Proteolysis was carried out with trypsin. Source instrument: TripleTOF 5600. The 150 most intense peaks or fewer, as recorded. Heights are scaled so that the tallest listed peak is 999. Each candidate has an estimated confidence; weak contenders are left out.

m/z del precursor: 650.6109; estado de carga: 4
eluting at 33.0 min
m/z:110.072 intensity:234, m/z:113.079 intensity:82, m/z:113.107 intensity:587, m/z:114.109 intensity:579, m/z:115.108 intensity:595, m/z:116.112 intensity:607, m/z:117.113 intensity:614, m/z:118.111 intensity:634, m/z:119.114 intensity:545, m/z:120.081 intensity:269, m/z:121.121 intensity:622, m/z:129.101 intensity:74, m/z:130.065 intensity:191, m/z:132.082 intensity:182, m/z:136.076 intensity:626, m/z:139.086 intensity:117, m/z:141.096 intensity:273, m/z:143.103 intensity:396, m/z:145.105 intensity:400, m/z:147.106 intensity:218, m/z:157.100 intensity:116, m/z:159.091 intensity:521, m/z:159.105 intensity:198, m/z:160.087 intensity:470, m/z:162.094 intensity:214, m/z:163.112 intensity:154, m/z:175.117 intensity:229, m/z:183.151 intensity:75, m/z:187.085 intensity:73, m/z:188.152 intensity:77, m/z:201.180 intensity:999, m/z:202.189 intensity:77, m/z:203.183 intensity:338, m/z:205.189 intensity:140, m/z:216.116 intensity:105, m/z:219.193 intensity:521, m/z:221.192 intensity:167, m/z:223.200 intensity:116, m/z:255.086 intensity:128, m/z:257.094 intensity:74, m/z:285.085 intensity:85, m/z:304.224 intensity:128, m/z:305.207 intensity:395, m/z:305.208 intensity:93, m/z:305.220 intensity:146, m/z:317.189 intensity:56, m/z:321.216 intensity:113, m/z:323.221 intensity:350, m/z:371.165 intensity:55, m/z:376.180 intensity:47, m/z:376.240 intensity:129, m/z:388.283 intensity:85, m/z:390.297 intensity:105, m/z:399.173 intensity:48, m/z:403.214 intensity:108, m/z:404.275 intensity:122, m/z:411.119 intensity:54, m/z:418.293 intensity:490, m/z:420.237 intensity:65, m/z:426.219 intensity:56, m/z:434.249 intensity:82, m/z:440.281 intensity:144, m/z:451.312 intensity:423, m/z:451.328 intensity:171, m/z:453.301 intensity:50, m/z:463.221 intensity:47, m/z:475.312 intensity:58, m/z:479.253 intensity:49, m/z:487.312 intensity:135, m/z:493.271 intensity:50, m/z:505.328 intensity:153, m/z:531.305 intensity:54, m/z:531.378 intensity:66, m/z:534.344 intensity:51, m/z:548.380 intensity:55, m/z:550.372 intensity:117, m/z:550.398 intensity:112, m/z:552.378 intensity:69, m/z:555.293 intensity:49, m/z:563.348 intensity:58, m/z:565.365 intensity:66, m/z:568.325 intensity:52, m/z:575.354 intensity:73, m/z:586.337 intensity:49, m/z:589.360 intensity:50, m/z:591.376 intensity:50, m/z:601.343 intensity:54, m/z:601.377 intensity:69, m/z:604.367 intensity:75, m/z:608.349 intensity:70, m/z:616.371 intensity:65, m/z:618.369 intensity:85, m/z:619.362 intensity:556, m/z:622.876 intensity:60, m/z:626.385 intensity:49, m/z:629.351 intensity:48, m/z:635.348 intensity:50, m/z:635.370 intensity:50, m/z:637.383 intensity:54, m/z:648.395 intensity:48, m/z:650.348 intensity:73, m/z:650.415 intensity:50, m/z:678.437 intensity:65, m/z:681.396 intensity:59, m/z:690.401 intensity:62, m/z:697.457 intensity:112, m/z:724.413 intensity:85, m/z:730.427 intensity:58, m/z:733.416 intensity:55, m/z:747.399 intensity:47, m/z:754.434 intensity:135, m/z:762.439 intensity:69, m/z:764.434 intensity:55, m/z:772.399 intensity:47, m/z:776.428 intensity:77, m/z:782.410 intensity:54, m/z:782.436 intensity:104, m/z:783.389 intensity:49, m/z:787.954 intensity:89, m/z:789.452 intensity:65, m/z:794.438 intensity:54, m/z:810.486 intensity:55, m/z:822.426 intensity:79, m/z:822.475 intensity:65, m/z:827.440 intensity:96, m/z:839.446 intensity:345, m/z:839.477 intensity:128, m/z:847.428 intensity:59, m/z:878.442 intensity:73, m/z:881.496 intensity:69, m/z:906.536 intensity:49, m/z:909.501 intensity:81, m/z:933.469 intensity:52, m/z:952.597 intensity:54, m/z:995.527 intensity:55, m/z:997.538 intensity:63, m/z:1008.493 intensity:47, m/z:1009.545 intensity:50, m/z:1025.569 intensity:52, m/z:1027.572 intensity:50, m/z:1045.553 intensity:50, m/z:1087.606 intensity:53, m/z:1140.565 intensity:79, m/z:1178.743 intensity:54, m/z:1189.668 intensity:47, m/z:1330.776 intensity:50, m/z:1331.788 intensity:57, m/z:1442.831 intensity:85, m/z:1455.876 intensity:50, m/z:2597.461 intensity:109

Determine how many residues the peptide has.
A total of 14 residues.

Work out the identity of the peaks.
113.107 -> reporter ion, 114.109 -> reporter ion, 115.108 -> reporter ion, 116.112 -> reporter ion, 117.113 -> reporter ion, 118.111 -> reporter ion, 119.114 -> reporter ion, 121.121 -> reporter ion, 136.076 -> Imm-Y, 159.091 -> Imm-W, 390.297 -> a1, 418.293 -> b1, 451.312 -> y1, 487.312 -> b2-H2O, 505.328 -> b2, 550.398 -> y2, 591.376 -> a3, 619.362 -> b3, 697.457 -> y3, 730.427 -> y7++, 754.434 -> a4, 764.434 -> b4-H2O, 782.436 -> b4, 787.954 -> y8++, 822.426 -> b5-NH3, 839.446 -> b5, 909.501 -> y10++, 1008.493 -> b6-NH3, 1140.565 -> b7, 1331.788 -> y6, 1442.831 -> y7-NH3

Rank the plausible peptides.
(itraq8)-ISNYGWDQSDK(itraq8)FVK(itraq8) (99%)

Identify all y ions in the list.
y1, y2, y3, y6, y7, y8 and y10.

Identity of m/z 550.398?
m/z 550.398 is y2: the last 2 residues (VK), charge 1+.